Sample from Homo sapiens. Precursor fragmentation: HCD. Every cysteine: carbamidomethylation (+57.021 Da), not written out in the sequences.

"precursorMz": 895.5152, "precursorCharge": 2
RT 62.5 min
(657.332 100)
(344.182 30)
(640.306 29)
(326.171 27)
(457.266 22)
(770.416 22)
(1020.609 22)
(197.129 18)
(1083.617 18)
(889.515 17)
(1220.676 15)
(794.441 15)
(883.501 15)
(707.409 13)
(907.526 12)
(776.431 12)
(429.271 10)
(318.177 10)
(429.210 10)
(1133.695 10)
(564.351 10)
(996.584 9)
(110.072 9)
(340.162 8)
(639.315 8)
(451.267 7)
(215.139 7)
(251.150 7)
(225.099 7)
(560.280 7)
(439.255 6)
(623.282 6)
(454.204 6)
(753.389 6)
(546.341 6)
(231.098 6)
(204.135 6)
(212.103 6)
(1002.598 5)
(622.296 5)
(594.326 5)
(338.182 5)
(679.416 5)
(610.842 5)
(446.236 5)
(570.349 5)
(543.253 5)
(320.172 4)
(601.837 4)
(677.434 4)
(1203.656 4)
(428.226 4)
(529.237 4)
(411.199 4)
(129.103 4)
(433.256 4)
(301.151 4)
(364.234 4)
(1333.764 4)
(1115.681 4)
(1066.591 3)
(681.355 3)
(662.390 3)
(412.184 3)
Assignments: y2 +GK (204.14), y3 +N (318.18), y4 +Q (446.24), y5 +N (560.28), y6 +P (657.33), y7 +L (770.42), y8 +L (883.50), y9 +I (996.58), y10 +S (1083.62), y11 +H (1220.68), y11²⁺ (610.84), y12 +I (1333.76), b2 +IT (215.14), b3 +E (344.18), b4 +I (457.27), b5 +I (570.35), b6 +H (707.41), b7 +S (794.44), b8 +I (907.53), b9 +L (1020.61), b10 +L (1133.70), y1-H2O (129.10), y3-NH3 (301.15), y4-H2O (428.23), y4-NH3 (429.21), y5-NH3 (543.25), y6-NH3 (640.31), y7-NH3 (753.39), y10-NH3 (1066.59), y11-NH3 (1203.66), y11-H2O²⁺ (601.84), b2-H2O (197.13), b3-H2O (326.17), b4-H2O (439.26), b7-H2O (776.43), b8-H2O (889.52), b9-H2O (1002.60), b10-H2O (1115.68), a4 (429.27), a6 (679.42), int PN (212.10), int HS (225.10), int TE (231.10), int IH (251.15), int IHS-H2O (320.17), int IHS (338.18), int PNQ (340.16), int IIH (364.23), int IIHS (451.27), int PNQN (454.20), imm. H (110.07)
Top candidate: ITEIIHSILLPNQNGK (99%)
Chemical formula: C80H136N22O24; Calculated monoisotopic mass: 1789.0098 Da; Cleavages seen: 13 of 15; Source protein: BPI fold-containing family B member 1 (BPIFB1, Q8TDL5); Position in protein: 426-441; Observed mass: 1789.016 Da; Order not fixed by the main ion series: I1-T2, G15-K16